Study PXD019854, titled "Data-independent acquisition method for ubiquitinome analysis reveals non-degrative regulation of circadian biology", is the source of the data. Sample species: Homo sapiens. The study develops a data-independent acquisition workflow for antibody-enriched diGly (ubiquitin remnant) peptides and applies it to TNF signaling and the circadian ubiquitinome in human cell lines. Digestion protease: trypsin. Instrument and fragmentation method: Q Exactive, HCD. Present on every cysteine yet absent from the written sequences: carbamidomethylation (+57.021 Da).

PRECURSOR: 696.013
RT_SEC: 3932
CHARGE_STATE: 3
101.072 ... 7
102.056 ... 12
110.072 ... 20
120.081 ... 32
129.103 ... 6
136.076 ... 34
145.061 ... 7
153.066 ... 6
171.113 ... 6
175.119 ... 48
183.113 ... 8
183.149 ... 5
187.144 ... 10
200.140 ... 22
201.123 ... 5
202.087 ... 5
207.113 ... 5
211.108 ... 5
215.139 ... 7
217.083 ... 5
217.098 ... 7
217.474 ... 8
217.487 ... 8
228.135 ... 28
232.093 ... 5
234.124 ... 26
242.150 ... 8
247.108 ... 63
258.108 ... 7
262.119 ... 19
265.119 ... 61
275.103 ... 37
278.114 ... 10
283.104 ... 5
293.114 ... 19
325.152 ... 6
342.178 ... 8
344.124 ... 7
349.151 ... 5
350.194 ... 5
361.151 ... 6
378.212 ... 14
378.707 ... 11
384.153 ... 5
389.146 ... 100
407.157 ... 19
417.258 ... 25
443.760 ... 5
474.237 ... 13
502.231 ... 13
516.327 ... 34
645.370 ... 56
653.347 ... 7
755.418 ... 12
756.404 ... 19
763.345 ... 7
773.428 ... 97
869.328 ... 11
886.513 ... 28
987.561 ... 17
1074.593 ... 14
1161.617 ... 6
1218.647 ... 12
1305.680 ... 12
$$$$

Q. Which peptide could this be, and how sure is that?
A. {"EYNLNFSGSSTIQEVK(+114.04)R": 0.99}

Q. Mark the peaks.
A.
b3-H2O 389.146
y5 773.428
a2 265.119
y4 645.370
y1 175.119
b2-H2O 275.103
y3 516.327
Imm-Y 136.076
Imm-F 120.081
int(NL) 228.135
y6 886.513
int(NF-CO) 234.124
y2 417.258
int(NL-CO) 200.140
y5-NH3 756.404
int(NF) 262.119
b3 407.157
b2 293.114
y7 987.561
y5-H2O^2 378.212
y8 1074.593
b4-H2O 502.231
y11 1305.680
a1 102.056
y5-H2O 755.418
y10 1218.647
y5-NH3^2 378.707
int(TI-CO) 187.144
int(YN) 278.114
int(NLN) 342.178
int(IQ) 242.150
y11^2 653.347
b6-H2O 763.345
Imm-Q 101.072
int(SG) 145.061
int(QE) 258.108
int(TI) 215.139
y9 1161.617
y6^2 443.760
int(SGS) 232.093
int(NFS) 349.151

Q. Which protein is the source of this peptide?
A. FAS-associated factor 1 (FAF1, Q9UNN5), residues 206 to 222.

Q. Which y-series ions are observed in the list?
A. y1, y2, y3, y4, y5, y6, y7, y8, y9, y10 and y11.

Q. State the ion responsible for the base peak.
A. m/z 389.146 is b3-H2O: the first 3 residues (EYN), charge 1+ after loss of water.